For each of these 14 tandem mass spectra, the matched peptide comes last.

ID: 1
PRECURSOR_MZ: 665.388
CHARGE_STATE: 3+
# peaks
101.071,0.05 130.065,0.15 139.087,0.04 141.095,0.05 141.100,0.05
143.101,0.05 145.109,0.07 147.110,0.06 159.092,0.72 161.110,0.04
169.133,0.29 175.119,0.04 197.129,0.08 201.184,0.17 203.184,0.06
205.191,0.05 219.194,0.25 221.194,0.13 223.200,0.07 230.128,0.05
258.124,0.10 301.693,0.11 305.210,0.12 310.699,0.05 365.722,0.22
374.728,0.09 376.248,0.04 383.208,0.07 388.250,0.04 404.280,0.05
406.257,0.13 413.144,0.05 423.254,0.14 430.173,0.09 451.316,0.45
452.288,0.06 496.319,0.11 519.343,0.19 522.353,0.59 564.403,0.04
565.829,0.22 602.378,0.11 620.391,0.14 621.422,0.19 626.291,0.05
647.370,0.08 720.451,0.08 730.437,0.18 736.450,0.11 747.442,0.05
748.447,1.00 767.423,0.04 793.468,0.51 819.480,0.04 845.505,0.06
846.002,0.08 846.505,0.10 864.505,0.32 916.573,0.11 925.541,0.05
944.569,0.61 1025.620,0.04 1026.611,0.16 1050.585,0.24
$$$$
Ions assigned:
451.316 → y1
522.353 → y2
621.422 → y3
736.450 → y4
793.468 → y5
864.505 → y6
1050.585 → y7
406.257 → b1
519.343 → b2
620.391 → b3
748.447 → b4
845.505 → b5
944.569 → b6
602.378 → b3-H2O
730.437 → b4-H2O
720.451 → a4
916.573 → a6
169.133 → internal PV-CO
197.129 → internal PV
230.128 → internal WA-CO
258.124 → internal WA
383.208 → internal PVW
430.173 → internal WAGD
626.291 → internal PVWAGD
101.071 → Q immonium
159.092 → W immonium
305.210 → tag ion
Best hit: [+304.2054]-TLTQPVWAGDVAK[+304.2054] (99%)
From protein: NAD-dependent epimerase/dehydratase domain-containing protein (PHATRDRAFT_17671, B7FQ48); Protein's organism: Phaeodactylum tricornutum; Neutral mass: 1993.142 Da; Residues whose order the peaks leave open: none

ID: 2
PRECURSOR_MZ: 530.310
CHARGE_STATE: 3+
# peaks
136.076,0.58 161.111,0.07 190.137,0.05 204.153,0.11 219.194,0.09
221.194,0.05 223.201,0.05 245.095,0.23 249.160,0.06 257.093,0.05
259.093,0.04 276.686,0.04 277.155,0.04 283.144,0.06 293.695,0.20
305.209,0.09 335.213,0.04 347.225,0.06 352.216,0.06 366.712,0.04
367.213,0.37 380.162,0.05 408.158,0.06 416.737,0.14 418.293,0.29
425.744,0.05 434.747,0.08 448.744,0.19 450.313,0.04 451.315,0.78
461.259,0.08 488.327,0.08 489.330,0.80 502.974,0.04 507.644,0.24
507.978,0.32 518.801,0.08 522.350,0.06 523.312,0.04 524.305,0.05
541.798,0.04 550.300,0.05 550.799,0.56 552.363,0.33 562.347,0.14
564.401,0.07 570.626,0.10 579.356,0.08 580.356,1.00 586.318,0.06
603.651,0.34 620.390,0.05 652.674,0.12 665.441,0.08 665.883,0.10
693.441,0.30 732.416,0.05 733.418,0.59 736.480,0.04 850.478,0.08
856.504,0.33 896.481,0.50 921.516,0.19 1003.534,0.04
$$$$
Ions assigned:
451.315 → y1
580.356 → y2
693.441 → y3
347.225 → y3++
856.504 → y4
1003.534 → y5
550.799 → y6++
586.318 → y7++
418.293 → b1
489.330 → b2
733.418 → b4
896.481 → b5
562.347 → y2-H2O
518.801 → y6-CH4SO++
541.798 → y6-H2O++
524.305 → precursor-H2O+++
245.095 → internal PM[+15.9949]
249.160 → internal YL-CO
277.155 → internal YL
408.158 → internal PM[+15.9949]Y
136.076 → Y immonium
305.209 → tag ion
Best hit: [+304.2054]-IAPM[+15.9949]YLEK[+304.2054] (99%)
From protein: 3-dehydroquinate synthase, chloroplastic (AroB, B7G177); Protein's organism: Phaeodactylum tricornutum; Neutral mass: 1587.908 Da; Residues whose order the peaks leave open: none

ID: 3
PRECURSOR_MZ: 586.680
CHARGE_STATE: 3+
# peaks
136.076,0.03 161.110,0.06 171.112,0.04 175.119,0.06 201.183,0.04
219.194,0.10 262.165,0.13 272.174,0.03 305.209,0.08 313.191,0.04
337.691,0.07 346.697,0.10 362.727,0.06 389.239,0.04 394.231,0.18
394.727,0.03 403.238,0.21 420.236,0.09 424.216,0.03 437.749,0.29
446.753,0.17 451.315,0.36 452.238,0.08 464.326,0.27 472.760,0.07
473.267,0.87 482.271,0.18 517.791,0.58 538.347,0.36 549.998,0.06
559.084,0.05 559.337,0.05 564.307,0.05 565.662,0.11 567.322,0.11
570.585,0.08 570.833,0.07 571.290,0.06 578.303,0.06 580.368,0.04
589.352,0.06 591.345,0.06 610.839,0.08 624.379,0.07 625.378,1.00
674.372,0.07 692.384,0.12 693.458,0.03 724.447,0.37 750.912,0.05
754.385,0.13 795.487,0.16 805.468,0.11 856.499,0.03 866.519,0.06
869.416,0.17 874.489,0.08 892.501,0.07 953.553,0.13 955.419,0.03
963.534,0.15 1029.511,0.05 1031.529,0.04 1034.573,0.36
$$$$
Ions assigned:
451.315 → y1
538.347 → y2
625.378 → y3
313.191 → y3++
724.447 → y4
362.727 → y4++
795.487 → y5
866.519 → y6
953.553 → y7
692.384 → b4
805.468 → b5
892.501 → b6
963.534 → b7
1034.573 → b8
389.239 → y5-H2O++
674.372 → b4-H2O
874.489 → b6-H2O
171.112 → internal AV
305.209 → tag ion
Best hit: [+304.2054]-GTQTLSAAVSSK[+304.2054] (99%)
From protein: C2H2-type domain-containing protein (PTTT1_LOCUS23395, A0A8J9X3M1); Protein's organism: Phaeodactylum tricornutum; Neutral mass: 1757.018 Da; Residues whose order the peaks leave open: G1-T4

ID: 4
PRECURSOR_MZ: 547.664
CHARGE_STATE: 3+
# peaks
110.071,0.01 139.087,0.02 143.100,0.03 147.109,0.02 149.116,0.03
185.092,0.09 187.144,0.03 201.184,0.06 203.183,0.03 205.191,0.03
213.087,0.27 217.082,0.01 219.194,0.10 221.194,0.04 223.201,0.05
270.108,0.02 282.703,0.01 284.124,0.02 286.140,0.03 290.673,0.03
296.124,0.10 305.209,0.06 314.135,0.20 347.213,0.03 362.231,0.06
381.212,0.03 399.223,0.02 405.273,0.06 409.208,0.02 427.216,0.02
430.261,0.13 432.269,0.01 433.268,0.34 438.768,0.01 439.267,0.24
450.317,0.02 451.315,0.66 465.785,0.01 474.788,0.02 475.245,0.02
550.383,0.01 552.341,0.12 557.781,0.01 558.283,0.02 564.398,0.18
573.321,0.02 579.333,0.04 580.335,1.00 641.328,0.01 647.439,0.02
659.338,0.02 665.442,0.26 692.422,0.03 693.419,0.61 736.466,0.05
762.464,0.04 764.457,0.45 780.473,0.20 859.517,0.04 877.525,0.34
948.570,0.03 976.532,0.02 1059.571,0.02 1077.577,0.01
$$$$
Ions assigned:
451.315 → y1
564.398 → y2
282.703 → y2++
665.442 → y3
780.473 → y4
877.525 → y5
439.267 → y5++
948.570 → y6
474.788 → y6++
362.231 → b1
433.268 → b2
580.335 → b3
693.419 → b4
764.457 → b5
976.532 → b7
1077.577 → b8
647.439 → y3-H2O
762.464 → y4-H2O
859.517 → y5-H2O
430.261 → y5-H2O++
1059.571 → b8-H2O
405.273 → a2
552.341 → a3
736.466 → a5
185.092 → internal PD-CO
213.087 → internal PD
217.082 → internal DT
284.124 → internal APD
296.124 → internal PDT-H2O
314.135 → internal PDT
427.216 → internal PDTL
305.209 → tag ion
Best hit: [+304.2054]-GAFLAPDTLK[+304.2054] (99%)
From protein: Semialdehyde dehydrogenase NAD-binding domain-containing protein (PHATR_36913, B5Y408); Protein's organism: Phaeodactylum tricornutum; Neutral mass: 1639.970 Da; Residues whose order the peaks leave open: none

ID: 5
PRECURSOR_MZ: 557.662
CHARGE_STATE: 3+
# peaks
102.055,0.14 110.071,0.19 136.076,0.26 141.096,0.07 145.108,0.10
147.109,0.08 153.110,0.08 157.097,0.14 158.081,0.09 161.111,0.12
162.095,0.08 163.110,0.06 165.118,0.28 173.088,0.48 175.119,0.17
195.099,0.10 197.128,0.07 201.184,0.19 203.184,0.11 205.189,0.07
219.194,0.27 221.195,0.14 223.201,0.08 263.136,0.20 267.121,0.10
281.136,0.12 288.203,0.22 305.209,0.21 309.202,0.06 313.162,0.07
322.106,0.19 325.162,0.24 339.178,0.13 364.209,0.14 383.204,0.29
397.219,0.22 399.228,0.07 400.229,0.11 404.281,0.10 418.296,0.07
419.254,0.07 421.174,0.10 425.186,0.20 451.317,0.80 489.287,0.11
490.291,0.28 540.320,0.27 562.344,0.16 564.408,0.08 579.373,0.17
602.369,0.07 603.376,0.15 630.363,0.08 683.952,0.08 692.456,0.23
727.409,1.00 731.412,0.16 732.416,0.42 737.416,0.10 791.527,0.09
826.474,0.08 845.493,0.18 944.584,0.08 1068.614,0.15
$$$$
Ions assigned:
175.119 → y1
288.203 → y2
630.363 → y5
727.409 → y6
364.209 → y6++
826.474 → y7
1068.614 → y9
419.254 → b1
490.291 → b2
603.376 → b3
732.416 → b4
845.493 → b5
944.584 → b6
102.055 → E immonium
Best hit: [+304.2054]-NAIEIVPVQDLR (99%)
From protein: Insulysin (PHATRDRAFT_18335, B7FT30); Protein's organism: Phaeodactylum tricornutum; Neutral mass: 1669.964 Da; Residues whose order the peaks leave open: V8-D10

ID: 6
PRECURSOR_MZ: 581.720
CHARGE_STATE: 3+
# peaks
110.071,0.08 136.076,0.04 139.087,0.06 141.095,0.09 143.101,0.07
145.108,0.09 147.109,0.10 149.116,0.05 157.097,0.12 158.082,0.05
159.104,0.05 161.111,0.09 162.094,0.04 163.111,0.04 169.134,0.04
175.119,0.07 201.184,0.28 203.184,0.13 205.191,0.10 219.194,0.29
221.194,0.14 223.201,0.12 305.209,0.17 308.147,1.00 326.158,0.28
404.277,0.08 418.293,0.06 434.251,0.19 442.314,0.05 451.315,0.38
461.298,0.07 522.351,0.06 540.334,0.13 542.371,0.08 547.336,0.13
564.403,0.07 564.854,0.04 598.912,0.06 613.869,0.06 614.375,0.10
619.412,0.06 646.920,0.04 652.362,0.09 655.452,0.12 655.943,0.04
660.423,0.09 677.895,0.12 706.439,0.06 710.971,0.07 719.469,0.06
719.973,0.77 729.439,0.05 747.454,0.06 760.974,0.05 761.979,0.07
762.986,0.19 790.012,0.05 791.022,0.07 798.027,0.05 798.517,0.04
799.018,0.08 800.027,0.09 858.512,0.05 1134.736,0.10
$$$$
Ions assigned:
451.315 → y1
442.314 → y2++
542.371 → y4++
598.912 → y5++
655.452 → y6++
434.251 → b1
547.336 → b2
660.423 → b3
747.454 → b4
646.920 → b6++
729.439 → b4-H2O
305.209 → tag ion
Best hit: [+304.2054]-ELLSIK[+304.2054]K[+304.2054] (99%)
From protein: peptidylprolyl isomerase (PHATRDRAFT_42981, B7FQ81); Protein's organism: Phaeodactylum tricornutum; Neutral mass: 1742.138 Da; Residues whose order the peaks leave open: none

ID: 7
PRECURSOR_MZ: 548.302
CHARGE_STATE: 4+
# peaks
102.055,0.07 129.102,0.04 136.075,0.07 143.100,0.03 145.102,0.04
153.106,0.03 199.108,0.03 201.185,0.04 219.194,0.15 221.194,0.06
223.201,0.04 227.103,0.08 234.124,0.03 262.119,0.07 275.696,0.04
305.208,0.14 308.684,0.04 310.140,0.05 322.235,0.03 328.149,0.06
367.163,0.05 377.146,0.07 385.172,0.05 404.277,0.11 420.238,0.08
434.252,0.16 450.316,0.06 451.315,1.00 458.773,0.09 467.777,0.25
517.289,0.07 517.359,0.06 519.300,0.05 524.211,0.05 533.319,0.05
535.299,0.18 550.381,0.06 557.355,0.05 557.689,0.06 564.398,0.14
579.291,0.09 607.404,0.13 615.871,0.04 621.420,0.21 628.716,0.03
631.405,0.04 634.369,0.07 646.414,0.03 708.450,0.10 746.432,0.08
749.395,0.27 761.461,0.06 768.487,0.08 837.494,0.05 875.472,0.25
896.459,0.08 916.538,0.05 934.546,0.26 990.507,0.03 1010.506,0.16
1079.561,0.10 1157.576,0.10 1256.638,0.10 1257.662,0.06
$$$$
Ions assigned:
451.315 → y1
550.381 → y2
275.696 → y2++
607.404 → y3
708.450 → y4
837.494 → y5
934.546 → y6
467.777 → y6++
434.252 → b1
535.299 → b2
634.369 → b3
749.395 → b4
896.459 → b5
1010.506 → b6
1157.576 → b7
1256.638 → b8
916.538 → y6-H2O
458.773 → y6-H2O++
517.289 → b2-H2O
199.108 → internal PE-CO
227.103 → internal PE
234.124 → internal FN-CO
262.119 → internal FN
310.140 → internal PET-H2O
328.149 → internal PET
377.146 → internal DFN
385.172 → internal PETG
524.211 → internal DFNF
102.055 → E immonium
305.208 → tag ion
Best hit: [+304.2054]-ETVDFNFVPETGVK[+304.2054] (99%)
From protein: ubiquitinyl hydrolase 1 (PTTT1_LOCUS21965, A0A8J9S6J5); Protein's organism: Phaeodactylum tricornutum; Neutral mass: 2189.179 Da; Residues whose order the peaks leave open: none

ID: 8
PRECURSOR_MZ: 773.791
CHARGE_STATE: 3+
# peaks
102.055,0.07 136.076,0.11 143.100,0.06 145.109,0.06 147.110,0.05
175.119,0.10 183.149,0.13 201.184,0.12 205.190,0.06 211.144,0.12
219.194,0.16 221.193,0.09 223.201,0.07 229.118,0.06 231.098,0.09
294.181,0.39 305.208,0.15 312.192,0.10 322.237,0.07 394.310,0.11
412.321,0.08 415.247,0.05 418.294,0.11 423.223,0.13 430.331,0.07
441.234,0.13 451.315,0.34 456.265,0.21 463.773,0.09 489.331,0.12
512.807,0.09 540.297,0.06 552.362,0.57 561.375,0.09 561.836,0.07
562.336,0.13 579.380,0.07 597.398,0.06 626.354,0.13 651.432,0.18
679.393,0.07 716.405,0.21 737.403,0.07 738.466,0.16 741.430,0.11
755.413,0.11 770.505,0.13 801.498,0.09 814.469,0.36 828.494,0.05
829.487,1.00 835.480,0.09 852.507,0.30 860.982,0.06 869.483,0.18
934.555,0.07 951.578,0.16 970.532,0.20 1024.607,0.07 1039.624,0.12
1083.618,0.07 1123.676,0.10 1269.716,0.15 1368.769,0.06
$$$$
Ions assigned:
175.119 → y1
741.430 → y6
869.483 → y8
970.532 → y9
1083.618 → y10
489.331 → b2
814.469 → b6
1024.607 → b8
1123.676 → b9
Best hit: [+304.2054]-ALPGGNPLVILTGAPLDLQR (90%)
From protein: AAA+ ATPase domain-containing protein (PTTT1_LOCUS62, A0A8J9X0E9); Protein's organism: Phaeodactylum tricornutum; Neutral mass: 2318.351 Da; Residues whose order the peaks leave open: A1-L2, P3-N6, P7-L8, G13-A14, P15-Q19

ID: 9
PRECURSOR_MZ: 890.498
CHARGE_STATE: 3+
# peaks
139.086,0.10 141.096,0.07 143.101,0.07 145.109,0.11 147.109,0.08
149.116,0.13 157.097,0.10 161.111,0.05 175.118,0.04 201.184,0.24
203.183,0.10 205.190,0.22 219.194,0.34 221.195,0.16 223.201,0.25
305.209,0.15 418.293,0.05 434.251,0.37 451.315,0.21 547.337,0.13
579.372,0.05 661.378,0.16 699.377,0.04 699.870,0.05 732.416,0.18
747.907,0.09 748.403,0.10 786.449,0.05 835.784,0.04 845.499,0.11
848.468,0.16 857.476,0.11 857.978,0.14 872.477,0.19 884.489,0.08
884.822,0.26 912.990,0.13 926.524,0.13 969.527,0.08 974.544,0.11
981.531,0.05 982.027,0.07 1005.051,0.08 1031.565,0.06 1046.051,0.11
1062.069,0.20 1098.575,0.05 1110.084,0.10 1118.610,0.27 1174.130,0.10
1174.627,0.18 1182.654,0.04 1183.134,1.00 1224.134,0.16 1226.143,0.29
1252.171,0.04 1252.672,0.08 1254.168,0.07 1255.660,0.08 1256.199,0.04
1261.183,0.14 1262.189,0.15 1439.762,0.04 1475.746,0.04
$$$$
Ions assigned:
451.315 → y1
579.372 → y2
926.524 → y5
1098.575 → y7
848.468 → y13++
912.990 → y14++
969.527 → y15++
1005.051 → y16++
1062.069 → y17++
1118.610 → y18++
434.251 → b1
547.337 → b2
661.378 → b3
732.416 → b4
845.499 → b5
974.544 → b6
1031.565 → b7
786.449 → b12++
872.477 → b14++
981.531 → b16++
1046.051 → b17++
1110.084 → b18++
884.489 → precursor-H2O+++
884.822 → precursor-NH3+++
305.209 → tag ion
982.027 → b16++ M+1
Best hit: [+304.2054]-ELNAIEGVTAIRGDAFEQK[+304.2054] (99%)
From protein: NAD(P)-binding domain-containing protein (PHATRDRAFT_26382, B7FVE3); Protein's organism: Phaeodactylum tricornutum; Neutral mass: 2668.472 Da; Residues whose order the peaks leave open: V8-R12, G13-D14, A15-F16

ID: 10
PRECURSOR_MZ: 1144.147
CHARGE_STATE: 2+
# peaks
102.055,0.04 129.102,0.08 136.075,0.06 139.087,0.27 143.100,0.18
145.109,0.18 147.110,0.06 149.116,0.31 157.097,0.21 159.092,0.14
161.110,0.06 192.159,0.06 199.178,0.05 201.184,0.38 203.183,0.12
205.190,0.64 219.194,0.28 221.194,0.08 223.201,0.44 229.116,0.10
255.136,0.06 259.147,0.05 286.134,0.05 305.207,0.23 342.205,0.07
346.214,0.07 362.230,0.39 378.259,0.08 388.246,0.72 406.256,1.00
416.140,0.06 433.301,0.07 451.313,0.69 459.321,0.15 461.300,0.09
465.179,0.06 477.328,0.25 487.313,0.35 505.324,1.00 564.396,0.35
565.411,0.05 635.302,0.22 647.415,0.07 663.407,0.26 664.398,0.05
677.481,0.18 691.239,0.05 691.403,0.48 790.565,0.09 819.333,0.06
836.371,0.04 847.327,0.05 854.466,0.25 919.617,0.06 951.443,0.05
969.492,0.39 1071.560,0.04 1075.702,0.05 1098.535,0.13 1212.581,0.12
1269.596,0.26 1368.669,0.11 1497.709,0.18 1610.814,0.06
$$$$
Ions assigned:
451.313 → y1
564.396 → y2
677.481 → y3
790.565 → y4
919.617 → y5
1075.702 → y7
406.256 → b1
505.324 → b2
691.403 → b3
854.466 → b4
969.492 → b5
1098.535 → b6
1212.581 → b7
1269.596 → b8
1368.669 → b9
1497.709 → b10
1610.814 → b11
487.313 → b2-H2O
378.259 → a1
477.328 → a2
663.407 → a3
129.102 → internal GV-CO
157.097 → internal GV
229.116 → internal VE
416.140 → internal DENG
102.055 → E immonium
136.075 → Y immonium
159.092 → W immonium
Best hit: [+304.2054]-TVWYDENGVELLLK[+304.2054] (99%)
From protein: Pyridine nucleotide-disulfide oxidoreductase domain-containing protein 1 (PTTT1_LOCUS9729, A0A8J9TG59); Protein's organism: Phaeodactylum tricornutum; Neutral mass: 2286.279 Da; Residues whose order the peaks leave open: none

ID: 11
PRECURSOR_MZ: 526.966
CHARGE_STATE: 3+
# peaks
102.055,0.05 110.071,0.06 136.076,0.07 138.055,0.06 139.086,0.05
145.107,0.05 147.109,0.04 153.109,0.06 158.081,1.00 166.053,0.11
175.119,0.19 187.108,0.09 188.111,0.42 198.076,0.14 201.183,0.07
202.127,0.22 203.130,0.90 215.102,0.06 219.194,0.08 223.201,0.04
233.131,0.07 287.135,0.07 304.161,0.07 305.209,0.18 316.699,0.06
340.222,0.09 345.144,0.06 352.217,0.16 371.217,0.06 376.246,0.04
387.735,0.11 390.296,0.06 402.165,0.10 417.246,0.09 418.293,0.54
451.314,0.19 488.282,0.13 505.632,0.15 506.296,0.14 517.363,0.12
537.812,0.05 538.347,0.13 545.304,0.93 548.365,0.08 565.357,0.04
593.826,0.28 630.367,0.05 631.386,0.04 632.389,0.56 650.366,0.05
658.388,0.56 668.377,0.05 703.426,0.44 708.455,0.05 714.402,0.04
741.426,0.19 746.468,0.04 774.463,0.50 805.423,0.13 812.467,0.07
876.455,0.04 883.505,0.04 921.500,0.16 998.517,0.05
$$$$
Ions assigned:
175.119 → y1
304.161 → y2
417.246 → y3
488.282 → y4
545.304 → y5
658.388 → y6
805.423 → y7
876.455 → y8
418.293 → b1
517.363 → b2
632.389 → b3
703.426 → b4
774.463 → b5
921.500 → b6
287.135 → y2-NH3
741.426 → y7-CH4SO
390.296 → a1
746.468 → a5
505.632 → precursor-CH4SO+++
187.108 → internal VD-CO
215.102 → internal VD
102.055 → E immonium
Best hit: [+304.2054]-IVDAAM[+15.9949]LGAIER (99%)
From protein: Gamma-coat protein (PTTT1_LOCUS44945, A0A8J9T4H5); Protein's organism: Phaeodactylum tricornutum; Neutral mass: 1577.876 Da; Residues whose order the peaks leave open: none

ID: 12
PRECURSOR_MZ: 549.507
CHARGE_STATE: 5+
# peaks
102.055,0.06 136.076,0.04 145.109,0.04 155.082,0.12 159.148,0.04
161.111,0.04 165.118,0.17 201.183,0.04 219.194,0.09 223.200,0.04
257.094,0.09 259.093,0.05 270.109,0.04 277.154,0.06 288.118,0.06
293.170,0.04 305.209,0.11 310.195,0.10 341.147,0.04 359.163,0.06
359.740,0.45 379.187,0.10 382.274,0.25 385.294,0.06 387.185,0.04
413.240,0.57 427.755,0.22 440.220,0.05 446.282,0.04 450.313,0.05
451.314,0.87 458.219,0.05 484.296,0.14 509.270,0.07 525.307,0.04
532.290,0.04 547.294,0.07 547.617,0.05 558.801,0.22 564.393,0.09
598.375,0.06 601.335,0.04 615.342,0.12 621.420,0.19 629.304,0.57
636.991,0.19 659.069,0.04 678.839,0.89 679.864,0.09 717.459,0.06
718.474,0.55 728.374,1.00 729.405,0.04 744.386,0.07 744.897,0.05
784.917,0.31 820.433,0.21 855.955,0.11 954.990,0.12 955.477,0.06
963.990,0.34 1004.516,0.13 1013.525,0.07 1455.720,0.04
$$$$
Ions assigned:
451.314 → y1
564.393 → y2
621.420 → y3
718.474 → y4
359.740 → y4++
629.304 → b7++
678.839 → b8++
1455.720 → b9
728.374 → b9++
784.917 → b10++
820.433 → b11++
855.955 → b12++
963.990 → b14++
1013.525 → b15++
954.990 → b14-H2O++
955.477 → b14-NH3++
1004.516 → b15-H2O++
155.082 → internal PG
270.109 → internal ATD-H2O
288.118 → internal ATD
387.185 → internal ATDV
102.055 → E immonium
305.209 → tag ion
Best hit: [+304.2054]-EEFREFDVVIAATDVPGIK[+304.2054] (99%)
From protein: Zeta-carotene desaturase, chloroplastic/chromoplastic (ZDS, B7FPC4); Protein's organism: Phaeodactylum tricornutum; Neutral mass: 2742.499 Da; Residues whose order the peaks leave open: E1-D7, T13-D14

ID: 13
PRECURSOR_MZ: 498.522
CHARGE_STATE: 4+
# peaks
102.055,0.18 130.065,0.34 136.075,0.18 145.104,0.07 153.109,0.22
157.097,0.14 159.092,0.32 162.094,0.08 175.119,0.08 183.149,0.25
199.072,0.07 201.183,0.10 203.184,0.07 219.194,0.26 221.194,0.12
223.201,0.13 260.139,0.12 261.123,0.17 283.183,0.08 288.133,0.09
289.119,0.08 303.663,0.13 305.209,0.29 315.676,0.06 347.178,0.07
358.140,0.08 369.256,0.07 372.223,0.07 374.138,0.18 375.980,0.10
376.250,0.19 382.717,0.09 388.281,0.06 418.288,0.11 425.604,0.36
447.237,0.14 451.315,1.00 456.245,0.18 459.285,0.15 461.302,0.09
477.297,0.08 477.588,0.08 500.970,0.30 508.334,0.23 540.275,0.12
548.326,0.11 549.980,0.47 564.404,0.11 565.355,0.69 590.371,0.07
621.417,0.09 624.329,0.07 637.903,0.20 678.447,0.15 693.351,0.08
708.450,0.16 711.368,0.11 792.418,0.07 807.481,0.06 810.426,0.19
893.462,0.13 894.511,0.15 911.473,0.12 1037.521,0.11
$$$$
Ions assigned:
451.315 → y1
565.355 → y2
283.183 → y2++
678.447 → y3
807.481 → y4
894.511 → y5
376.250 → b1
477.297 → b2
624.329 → b3
711.368 → b4
810.426 → b5
911.473 → b6
548.326 → y2-NH3
459.285 → b2-H2O
693.351 → b4-H2O
792.418 → b5-H2O
893.462 → b6-H2O
102.055 → E immonium
159.092 → W immonium
305.209 → tag ion
Best hit: [+304.2054]-ATM[+15.9949]SVTWSELNK[+304.2054] (99%)
From protein: Uncharacterized protein (PTTT1_LOCUS23748, A0A8J9S9J5); Protein's organism: Phaeodactylum tricornutum; Neutral mass: 1990.059 Da; Residues whose order the peaks leave open: none

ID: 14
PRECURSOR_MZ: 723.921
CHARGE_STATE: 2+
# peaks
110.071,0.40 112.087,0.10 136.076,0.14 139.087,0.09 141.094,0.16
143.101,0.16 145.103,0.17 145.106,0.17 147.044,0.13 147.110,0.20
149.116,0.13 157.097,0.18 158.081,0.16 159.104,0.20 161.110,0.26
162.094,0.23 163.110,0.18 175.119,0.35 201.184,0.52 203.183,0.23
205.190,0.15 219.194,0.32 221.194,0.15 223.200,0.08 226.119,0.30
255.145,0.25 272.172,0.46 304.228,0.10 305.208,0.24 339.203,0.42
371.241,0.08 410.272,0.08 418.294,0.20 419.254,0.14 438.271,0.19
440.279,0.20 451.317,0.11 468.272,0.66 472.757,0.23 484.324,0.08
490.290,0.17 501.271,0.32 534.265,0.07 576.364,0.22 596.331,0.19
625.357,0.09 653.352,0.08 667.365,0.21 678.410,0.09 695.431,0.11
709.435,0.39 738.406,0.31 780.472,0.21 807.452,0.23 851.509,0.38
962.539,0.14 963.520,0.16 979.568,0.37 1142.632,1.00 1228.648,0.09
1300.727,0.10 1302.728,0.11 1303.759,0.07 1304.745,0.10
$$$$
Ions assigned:
175.119 → y1
272.172 → y2
371.241 → y3
484.324 → y4
709.435 → y6
780.472 → y7
851.509 → y8
979.568 → y9
490.290 → y9++
468.272 → b1
596.331 → b2
667.365 → b3
738.406 → b4
963.520 → b6
255.145 → y2-NH3
962.539 → y9-NH3
440.279 → a1
339.203 → internal PQL
438.271 → internal PQLV
112.087 → R-NH3 immonium
136.076 → Y immonium
Best hit: [+304.2054]-YQAAPQLVPR (99%)
From protein: Thioredoxin domain-containing protein (PHATRDRAFT_56519, B7G445); Protein's organism: Phaeodactylum tricornutum; Neutral mass: 1445.827 Da; Residues whose order the peaks leave open: P5-Q6

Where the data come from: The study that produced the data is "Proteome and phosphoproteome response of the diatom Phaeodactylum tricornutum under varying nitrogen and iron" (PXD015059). Sample organism: Phaeodactylum tricornutum. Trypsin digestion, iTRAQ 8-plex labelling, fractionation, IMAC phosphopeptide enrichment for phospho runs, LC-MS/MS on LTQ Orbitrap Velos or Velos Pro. Proteins were cut into peptides with trypsin. The mass spectrometer was LTQ Orbitrap Velos.